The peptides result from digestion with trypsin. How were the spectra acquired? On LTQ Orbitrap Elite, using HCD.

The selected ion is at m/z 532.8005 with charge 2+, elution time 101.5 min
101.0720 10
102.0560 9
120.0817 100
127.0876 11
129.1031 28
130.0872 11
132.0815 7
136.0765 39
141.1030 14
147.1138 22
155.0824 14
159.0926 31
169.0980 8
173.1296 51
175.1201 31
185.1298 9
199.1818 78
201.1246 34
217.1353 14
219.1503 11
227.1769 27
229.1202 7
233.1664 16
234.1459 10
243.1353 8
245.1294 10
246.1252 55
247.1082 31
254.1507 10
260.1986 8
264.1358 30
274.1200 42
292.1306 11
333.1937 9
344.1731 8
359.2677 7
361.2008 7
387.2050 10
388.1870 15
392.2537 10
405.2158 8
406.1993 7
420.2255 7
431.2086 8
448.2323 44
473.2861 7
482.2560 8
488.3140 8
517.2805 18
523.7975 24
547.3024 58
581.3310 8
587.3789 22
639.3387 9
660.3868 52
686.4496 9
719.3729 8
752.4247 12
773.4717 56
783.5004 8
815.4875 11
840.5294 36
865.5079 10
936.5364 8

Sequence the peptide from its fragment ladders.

Taking the precursor at m/z 532.8005 with its charge of 2+, we get a neutral mass of 1063.586 Da.

y series, C-terminal residue first, counted from water plus a proton (19.018):
y1 175.1201: +156.1023 = R
y2 361.2008: +186.0807 = W
y3 448.2323: +87.0315 = S
y4 547.3024: +99.0701 = V
y5 660.3868: +113.0844 = L/I
y6 773.4717: +113.0849 = L/I
y7 936.5364: +163.0647 = Y
From the final y ion to the full peptide (MH+): 128.06 = Q

The b ladder begins at 1.007 (a proton) and is read from the N-terminus:
b2 292.1306: +291.1233 = a gap (could be Q + Y, in either order)
b3 405.2158: +113.0852 = L/I

Matched to QYLLVSWR, 1063.581 Da calc. The mass differences alone cannot distinguish L from I.

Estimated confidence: near certain
Assignments: 101.0720 a(1), 136.0765 imm. Y, 159.0926 imm. W, 175.1201 y(1), 264.1358 a(2), 274.1200 b(2)-18, 292.1306 b(2), 344.1731 y(2)-17, 361.2008 y(2), 387.2050 b(3)-18, 388.1870 b(3)-17, 405.2158 b(3), 431.2086 y(3)-17, 448.2323 y(3), 523.7975 precursor-18^2, 547.3024 y(4), 660.3868 y(5), 773.4717 y(6), 936.5364 y(7)